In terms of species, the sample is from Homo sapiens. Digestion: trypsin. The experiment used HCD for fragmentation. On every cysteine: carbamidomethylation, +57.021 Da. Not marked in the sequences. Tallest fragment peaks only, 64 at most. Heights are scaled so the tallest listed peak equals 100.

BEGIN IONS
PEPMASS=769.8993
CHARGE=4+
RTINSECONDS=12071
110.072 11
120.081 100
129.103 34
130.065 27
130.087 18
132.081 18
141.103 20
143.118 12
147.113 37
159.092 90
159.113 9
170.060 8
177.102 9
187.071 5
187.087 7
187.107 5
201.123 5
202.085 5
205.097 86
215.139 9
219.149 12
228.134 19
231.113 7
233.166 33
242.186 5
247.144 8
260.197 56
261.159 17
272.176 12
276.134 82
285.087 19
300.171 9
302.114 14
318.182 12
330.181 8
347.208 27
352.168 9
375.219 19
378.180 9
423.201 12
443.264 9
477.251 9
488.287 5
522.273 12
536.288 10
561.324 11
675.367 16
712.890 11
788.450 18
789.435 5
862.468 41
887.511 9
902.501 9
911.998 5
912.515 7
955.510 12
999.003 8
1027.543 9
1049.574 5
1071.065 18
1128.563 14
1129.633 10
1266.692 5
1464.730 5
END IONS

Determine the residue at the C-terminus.
K, that is, lysine.

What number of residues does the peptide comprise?
Its length is 29 residues.

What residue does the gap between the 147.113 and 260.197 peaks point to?
The gap equals 113.084 and corresponds to leucine or isoleucine (L/I), which has a residue mass of 113.084.

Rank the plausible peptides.
1. FGAVFLWDSGSSVGEITGHNKVINSVDIK, 0.98

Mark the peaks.
Imm-H = 110.072, Imm-F = 120.081, y1-18 = 129.103, y1-17 = 130.087, y1 = 147.113, Imm-W = 159.092, internal SV-28 = 159.113, a2 = 177.102, internal GE = 187.071, b2-18 = 187.087, internal SV = 187.107, b2 = 205.097, internal IT = 215.139, internal VF-28 = 219.149, internal IN = 228.134, internal FL-28 = 233.166, y2-18 = 242.186, internal VF = 247.144, y2 = 260.197, internal FL = 261.159, internal LW-28 = 272.176, b3 = 276.134, internal LW = 300.171, internal WD = 302.114, internal AVF = 318.182, y3 = 375.219, b5 = 522.273, y5 = 561.324, y6 = 675.367, y13^2 = 712.890, y7 = 788.450, y16^2 = 862.468, y8 = 887.511, y17^2 = 911.998, y18^2 = 955.510, y20^2 = 1027.543, y21^2 = 1071.065, y22^2 = 1128.563, y11 = 1266.692

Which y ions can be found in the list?
y1, y2, y3, y5, y6, y7, y8, y11, y13, y16, y17, y18, y20, y21 and y22.

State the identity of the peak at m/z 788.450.
For m/z 788.450, the assignment is y7: the last 7 residues (INSVDIK), charge 1+.

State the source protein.
WD repeat-containing protein 1 (WDR1, O75083), residues 127 to 155.

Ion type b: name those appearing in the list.
b2, b3 and b5.